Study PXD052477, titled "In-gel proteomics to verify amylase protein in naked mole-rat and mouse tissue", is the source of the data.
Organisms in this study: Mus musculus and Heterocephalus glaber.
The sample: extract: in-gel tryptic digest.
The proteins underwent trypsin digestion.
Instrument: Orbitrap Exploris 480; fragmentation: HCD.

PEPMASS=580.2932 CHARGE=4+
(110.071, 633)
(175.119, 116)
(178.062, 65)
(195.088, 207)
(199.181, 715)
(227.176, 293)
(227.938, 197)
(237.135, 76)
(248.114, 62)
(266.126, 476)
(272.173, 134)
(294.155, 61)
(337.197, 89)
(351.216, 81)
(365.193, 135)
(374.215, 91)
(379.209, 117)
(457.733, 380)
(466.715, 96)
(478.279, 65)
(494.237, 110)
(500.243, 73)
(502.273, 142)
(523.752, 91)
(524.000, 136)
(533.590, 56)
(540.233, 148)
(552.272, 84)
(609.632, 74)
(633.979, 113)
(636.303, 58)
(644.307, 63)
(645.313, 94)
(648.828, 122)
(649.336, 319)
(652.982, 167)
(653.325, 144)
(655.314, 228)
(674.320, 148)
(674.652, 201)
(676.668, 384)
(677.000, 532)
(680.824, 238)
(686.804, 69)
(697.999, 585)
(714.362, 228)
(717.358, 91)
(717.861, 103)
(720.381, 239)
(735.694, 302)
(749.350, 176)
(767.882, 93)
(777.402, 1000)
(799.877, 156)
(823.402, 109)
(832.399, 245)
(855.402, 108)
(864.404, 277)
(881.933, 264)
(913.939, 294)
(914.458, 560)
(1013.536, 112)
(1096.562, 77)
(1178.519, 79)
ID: ILAGHVETHAEM(+15.99)VHGAFQAQR [75%]; else another sequence or form [25%]
Annotation:
- 110.071: H immonium
- 175.119: y1
- 195.088: internal GH
- 199.181: a2
- 227.176: b2
- 237.135: internal HV
- 266.126: internal AGH
- 294.155: internal GHV
- 365.193: internal AGHV
- 374.215: y3
- 379.209: internal LAGH
- 457.733: y8 2+
- 502.273: y4
- 523.752: y19 4+
- 524.000: y19 4+ isotope
- 533.590: b15 3+
- 609.632: y16 3+
- 636.303: y11-H2O 2+
- 644.307: b12-H2O 2+
- 645.313: y11 2+
- 648.828: y12-CH4SO 2+
- 649.336: y5
- 653.325: b12 2+
- 655.314: y17 3+
- 674.320: y18 3+
- 674.652: y18 3+ isotope
- 680.824: y12 2+
- 697.999: y19 3+
- 717.358: y13-CH4SO 2+
- 717.861: y13-CH4SO 2+ isotope
- 720.381: y6
- 735.694: y20 3+
- 749.350: y13 2+
- 777.402: y7
- 832.399: y15-CH4SO 2+
- 855.402: y15-H2O 2+
- 864.404: y15 2+
- 881.933: y16-CH4SO 2+
- 913.939: y16 2+
- 914.458: y8
- 1013.536: y9
- 1096.562: y10-CH4SO